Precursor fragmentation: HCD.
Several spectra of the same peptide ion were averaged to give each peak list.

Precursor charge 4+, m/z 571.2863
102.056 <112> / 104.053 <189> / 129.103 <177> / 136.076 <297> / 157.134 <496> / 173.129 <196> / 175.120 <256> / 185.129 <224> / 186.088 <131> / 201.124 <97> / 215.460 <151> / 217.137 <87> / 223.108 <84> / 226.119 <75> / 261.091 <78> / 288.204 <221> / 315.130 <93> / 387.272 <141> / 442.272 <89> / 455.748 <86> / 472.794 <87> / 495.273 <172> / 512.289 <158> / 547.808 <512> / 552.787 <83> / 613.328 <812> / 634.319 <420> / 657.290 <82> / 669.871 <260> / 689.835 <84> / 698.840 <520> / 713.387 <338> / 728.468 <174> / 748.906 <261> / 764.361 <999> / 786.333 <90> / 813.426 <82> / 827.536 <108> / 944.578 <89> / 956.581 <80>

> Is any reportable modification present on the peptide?
No modification to report.

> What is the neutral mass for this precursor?
2281.116 Da; that is (m/z − 1.00728) times 4.

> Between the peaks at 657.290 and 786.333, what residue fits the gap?
The difference is 129.043, which corresponds to glutamate (E), residue mass 129.043.

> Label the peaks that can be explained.
175.12 -> y1; 288.20 -> y2; 387.27 -> y3; 455.75 -> y7^2; 512.29 -> y8^2; 547.81 -> y9^2; 613.33 -> y10^2; 669.87 -> y11^2; 713.39 -> y12^2; 748.91 -> y13^2; 813.43 -> y14^2; 657.29 -> b5; 786.33 -> b6; 226.12 -> b2-18; 157.13 -> internal AL-28; 173.13 -> internal SL-28; 185.13 -> internal AL; 201.12 -> internal SL; 102.06 -> Imm-E; 104.05 -> Imm-M; 136.08 -> Imm-Y

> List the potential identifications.
* DKYSYEASLMALHDRDVIR | confident, 99%

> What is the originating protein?
Formate acetyltransferase 1 (pflB, P09373), residues 503 to 521.

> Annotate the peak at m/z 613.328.
Ion: y10^2. m/z: 613.328. Corresponds to the last 10 residues (MALHDRDVIR), charge 2+.

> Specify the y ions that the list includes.
y1, y2, y3, y7, y8, y9, y10, y11, y12, y13 and y14.

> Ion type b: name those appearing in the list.
b5 and b6.